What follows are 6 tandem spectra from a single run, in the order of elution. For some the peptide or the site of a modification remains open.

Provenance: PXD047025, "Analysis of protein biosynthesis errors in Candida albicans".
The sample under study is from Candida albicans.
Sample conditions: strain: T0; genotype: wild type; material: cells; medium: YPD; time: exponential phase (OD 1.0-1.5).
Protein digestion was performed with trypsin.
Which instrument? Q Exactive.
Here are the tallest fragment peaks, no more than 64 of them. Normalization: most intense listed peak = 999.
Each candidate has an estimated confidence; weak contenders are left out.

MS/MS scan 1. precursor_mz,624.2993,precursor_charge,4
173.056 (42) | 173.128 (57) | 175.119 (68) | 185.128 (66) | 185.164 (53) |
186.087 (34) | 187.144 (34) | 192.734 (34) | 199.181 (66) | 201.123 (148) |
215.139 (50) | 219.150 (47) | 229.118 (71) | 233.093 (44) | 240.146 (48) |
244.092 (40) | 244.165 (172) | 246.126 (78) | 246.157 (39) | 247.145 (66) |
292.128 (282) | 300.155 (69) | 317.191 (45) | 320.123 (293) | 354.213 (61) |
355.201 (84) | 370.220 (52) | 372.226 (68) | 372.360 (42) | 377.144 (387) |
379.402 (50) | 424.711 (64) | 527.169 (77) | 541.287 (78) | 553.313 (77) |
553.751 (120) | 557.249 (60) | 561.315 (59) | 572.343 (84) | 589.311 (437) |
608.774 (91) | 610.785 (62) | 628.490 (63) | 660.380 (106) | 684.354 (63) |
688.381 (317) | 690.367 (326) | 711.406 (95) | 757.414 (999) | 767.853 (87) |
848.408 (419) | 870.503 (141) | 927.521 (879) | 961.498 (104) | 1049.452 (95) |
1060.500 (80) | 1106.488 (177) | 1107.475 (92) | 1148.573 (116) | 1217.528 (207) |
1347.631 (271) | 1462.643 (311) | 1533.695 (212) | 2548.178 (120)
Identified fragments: y4 (553.313), y5 (690.367), y8 (1049.452), y9 (1106.488), y9²⁺ (553.751), y11 (1347.631), y12 (1462.643), y13 (1533.695), b5 (589.311), b6 (688.381), b7 (848.408), b7²⁺ (424.711), b8 (961.498), y10-NH3 (1217.528), y10-H2O²⁺ (608.774), a5 (561.315), a6 (660.380), internal LAD (300.155)
Best candidate: GRVFEVC[Carbamidomethyl]LADLQGS[Formyl]EDHSYRK
Probability: 85%
Next best: other (confidence 15%)

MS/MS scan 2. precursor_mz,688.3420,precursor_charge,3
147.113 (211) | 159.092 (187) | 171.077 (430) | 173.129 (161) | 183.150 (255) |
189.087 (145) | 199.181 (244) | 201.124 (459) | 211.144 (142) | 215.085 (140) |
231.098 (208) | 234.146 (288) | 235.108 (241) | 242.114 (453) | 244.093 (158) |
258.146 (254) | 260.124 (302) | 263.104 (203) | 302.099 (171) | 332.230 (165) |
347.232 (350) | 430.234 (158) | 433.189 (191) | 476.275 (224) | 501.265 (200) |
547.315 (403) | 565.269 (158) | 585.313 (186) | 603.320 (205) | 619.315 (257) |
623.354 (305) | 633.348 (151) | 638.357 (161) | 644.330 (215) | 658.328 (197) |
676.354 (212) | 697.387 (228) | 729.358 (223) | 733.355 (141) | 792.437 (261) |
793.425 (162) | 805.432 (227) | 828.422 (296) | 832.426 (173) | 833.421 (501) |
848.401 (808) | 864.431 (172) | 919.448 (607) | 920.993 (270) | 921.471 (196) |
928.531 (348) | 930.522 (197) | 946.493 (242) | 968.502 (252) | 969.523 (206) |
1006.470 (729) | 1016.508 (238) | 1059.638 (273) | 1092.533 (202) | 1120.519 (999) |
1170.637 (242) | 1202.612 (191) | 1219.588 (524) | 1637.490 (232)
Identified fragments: y1 (147.113), y2 (234.146), y3 (347.232), y4 (476.275), y5 (547.315), y6 (676.354), y7 (848.401), y8 (919.448), y9 (1006.470), y10 (1120.519), y11 (1219.588), b2 (189.087), b3 (260.124), b5 (430.234), b6 (501.265), y6-H2O (658.328), b2-H2O (171.077), b3-H2O (242.114), b8-H2O (697.387), internal LS-CO (173.129), internal LS (201.124), internal TE (231.098), internal AD[Carbamidomethyl] (244.093), internal SAV (258.146), internal D[Carbamidomethyl]E (302.099)
Best candidate: TSAVAALTEVNSAD[Carbamidomethyl]EAELSK
Probability: 75%
Next best: other (confidence 25%)

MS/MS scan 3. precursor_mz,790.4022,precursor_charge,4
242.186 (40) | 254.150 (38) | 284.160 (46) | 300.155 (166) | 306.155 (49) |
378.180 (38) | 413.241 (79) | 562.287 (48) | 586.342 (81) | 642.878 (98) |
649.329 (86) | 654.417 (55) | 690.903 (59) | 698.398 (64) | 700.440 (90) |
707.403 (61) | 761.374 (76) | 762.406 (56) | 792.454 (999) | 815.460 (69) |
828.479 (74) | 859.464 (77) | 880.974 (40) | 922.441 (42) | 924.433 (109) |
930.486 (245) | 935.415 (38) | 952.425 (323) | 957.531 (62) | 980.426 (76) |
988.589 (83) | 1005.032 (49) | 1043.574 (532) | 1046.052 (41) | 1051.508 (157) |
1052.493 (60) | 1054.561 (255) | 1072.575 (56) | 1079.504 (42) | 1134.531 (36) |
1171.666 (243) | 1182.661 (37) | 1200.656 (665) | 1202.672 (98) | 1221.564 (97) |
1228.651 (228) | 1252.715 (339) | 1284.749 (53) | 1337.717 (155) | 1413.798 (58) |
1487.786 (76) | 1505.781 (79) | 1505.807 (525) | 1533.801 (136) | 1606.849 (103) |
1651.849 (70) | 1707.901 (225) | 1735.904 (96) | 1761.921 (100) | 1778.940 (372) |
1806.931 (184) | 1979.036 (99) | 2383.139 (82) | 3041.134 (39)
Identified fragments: y5 (562.287), y6 (649.329), y7 (762.406), y9 (988.589), y11 (1200.656), y12 (1337.717), y14 (1505.807), y15 (1606.849), y16 (1735.904), y17 (1806.931), y20²⁺ (1054.561), b9 (952.425), b10 (1051.508), y11-H2O (1182.661), y14-H2O (1487.786), y16-H2O²⁺ (859.464), y20-NH3²⁺ (1046.052), b3-H2O (254.150), b9-NH3 (935.415), b11-H2O (1134.531), b12-H2O (1221.564), a9 (924.433), internal LEG (300.155), internal PAH (306.155)
Best candidate: GTLEGHNGWVTSLAT[Formyl]TPAHPDLLLSGSRDK
Probability: 25%
Next best: GTLEGHNGWVTS[Formyl]LATTPAHPDLLLSGSRDK (confidence 5%); GTLEGHNGWVTSLATT[Formyl]PAHPDLLLSGSRDK (confidence 5%); other (confidence 65%)

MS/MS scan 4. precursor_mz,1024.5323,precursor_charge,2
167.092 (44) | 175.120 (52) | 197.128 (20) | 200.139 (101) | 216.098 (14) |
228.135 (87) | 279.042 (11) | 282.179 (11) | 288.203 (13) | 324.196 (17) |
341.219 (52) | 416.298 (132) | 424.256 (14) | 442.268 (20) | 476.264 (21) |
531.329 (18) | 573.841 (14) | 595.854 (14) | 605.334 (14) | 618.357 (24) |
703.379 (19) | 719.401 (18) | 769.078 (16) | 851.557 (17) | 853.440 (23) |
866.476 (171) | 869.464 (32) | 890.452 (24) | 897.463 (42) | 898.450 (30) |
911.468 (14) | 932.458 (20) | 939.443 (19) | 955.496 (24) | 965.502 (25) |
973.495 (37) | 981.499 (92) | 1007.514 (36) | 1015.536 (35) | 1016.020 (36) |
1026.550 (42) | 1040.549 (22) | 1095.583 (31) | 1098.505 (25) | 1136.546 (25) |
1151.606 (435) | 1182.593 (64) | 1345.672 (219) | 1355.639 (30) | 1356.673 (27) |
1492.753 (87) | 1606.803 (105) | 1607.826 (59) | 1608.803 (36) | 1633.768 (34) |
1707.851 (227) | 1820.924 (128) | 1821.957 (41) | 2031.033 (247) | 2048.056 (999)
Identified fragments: y1 (175.120), y2 (288.203), y3 (416.298), y4 (531.329), y5 (618.357), y6 (719.401), y7 (866.476), y8 (981.499), y10 (1151.606), y12 (1492.753), y13 (1606.803), y14 (1707.851), y15 (1820.924), b2 (228.135), b3 (341.219), b4 (442.268), b6 (703.379), b7 (897.463), b10 (1182.593), b3-NH3 (324.196), b4-H2O (424.256), a2 (200.139), a7 (869.464), p-H2O²⁺ (1015.536), p-NH3²⁺ (1016.020), p (2048.056), internal TN (216.098)
Best candidate: NLLTNFH[Carbamidomethyl]GLDFTSDKLR
Probability: 75%
Next best: other (confidence 25%)

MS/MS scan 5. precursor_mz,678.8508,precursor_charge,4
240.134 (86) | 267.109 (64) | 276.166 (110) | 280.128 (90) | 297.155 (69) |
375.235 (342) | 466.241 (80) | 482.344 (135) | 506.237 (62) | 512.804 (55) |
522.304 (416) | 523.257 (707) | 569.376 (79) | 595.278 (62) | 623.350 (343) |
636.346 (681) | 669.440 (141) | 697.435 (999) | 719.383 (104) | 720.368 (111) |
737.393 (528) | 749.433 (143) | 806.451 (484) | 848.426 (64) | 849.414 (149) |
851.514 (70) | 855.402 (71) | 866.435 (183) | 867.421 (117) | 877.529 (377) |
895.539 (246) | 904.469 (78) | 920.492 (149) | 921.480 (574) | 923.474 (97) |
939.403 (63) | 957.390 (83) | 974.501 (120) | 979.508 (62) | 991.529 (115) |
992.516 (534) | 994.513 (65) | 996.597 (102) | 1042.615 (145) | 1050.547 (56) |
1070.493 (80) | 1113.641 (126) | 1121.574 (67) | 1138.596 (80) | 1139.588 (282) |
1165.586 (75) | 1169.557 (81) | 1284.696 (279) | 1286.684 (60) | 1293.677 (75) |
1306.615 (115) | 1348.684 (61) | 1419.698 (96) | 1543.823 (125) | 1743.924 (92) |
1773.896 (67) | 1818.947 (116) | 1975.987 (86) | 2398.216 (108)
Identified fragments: y2 (276.166), y3 (375.235), y4 (522.304), y5 (623.350), y6 (737.393), y7 (866.435), y9 (1050.547), y10 (1165.586), y11 (1293.677), y13 (1543.823), b9 (1070.493), b10 (1169.557), b11 (1306.615), b12 (1419.698), b17 (1975.987), y6-H2O (719.383), y6-NH3 (720.368), y7-H2O (848.426), y7-NH3 (849.414), b2-H2O (240.134), b4-H2O (506.237), b8-H2O (939.403)
Best candidate: EKHEGGFD[Carbamidomethyl]LVHIKDALENTFVTR
Probability: 35%
Next best: EKH[Carbamidomethyl]EGGFDLVHIKDALENTFVTR (confidence 10%); E[Carbamidomethyl]KHEGGFDLVHIKDALENTFVTR (confidence 10%); EKHE[Carbamidomethyl]GGFDLVHIKDALENTFVTR (confidence 5%); other (confidence 40%)

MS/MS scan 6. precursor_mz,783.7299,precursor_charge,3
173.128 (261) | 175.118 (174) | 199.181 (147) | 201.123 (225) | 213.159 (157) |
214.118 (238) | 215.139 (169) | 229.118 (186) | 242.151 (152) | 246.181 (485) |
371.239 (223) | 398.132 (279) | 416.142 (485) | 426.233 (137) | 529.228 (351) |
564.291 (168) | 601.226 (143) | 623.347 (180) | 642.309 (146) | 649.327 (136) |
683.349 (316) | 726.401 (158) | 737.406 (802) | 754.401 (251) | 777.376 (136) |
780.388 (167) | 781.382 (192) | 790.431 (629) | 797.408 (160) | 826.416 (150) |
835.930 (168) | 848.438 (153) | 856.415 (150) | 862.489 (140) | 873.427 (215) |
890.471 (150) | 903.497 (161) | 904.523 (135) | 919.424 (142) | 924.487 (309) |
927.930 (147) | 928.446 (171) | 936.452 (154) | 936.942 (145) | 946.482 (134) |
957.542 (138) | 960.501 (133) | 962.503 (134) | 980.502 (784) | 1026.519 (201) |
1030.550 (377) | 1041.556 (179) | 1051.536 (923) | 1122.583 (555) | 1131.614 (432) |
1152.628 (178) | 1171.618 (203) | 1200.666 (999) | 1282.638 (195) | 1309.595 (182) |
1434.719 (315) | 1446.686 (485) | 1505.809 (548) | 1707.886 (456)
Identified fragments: y2 (246.181), y8 (790.431), y9 (903.497), y14²⁺ (797.408), y15 (1707.886), b4 (416.142), b5 (529.228), b6 (642.309), b11 (1309.595), b12 (1446.686), b13²⁺ (780.388), b4-H2O (398.132), b17-H2O²⁺ (936.452), b17-NH3²⁺ (936.942), internal AAV (242.151)
Best candidate: [Formyl]-ASNDLINKDFYHLSTAAVDVK
Probability: 25%
Next best: AS[Formyl]NDLINKDFYHLSTAAVDVK (confidence 15%); other (confidence 60%)